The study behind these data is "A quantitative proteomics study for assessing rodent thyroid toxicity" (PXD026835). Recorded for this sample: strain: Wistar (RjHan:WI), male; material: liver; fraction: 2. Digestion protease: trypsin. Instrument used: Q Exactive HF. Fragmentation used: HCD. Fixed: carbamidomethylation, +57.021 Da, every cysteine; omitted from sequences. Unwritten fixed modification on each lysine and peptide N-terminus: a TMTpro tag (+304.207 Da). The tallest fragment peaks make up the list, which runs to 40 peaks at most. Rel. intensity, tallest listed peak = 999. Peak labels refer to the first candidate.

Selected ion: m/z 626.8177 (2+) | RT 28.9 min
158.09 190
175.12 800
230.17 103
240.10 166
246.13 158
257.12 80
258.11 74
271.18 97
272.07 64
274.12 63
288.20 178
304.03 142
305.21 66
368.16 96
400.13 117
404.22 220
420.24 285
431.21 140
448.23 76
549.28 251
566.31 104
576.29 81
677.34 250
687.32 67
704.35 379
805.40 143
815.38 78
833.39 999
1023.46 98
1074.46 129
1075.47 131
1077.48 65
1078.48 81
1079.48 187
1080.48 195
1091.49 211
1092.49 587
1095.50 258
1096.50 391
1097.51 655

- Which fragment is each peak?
  175.12  y1
288.20  y2
448.23  y3
576.29  y4
704.35  y5
833.39  y6
420.24  b1
549.28  b2
677.34  b3
805.40  b4
158.09  y1-NH3
271.18  y2-NH3
431.21  y3-NH3
687.32  y5-NH3
815.38  y6-H2O
240.10  internal-EQ-H2O
246.13  internal-CL-CO
257.12  internal-QQ
258.11  internal-EQ
274.12  internal-CL
305.21  tag ion

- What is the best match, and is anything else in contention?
  1. DEQQCLR (prob. 0.99)

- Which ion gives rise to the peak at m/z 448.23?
  The peak at m/z 448.23 is assigned to y3, which represents the last 3 residues (CLR), charge 1+.

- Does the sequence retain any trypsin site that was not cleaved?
  Missed sites: 0.

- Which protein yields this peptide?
  Delta(14)-sterol reductase TM7SF2 (Tm7sf2, A6HZC6), residues 390 to 396.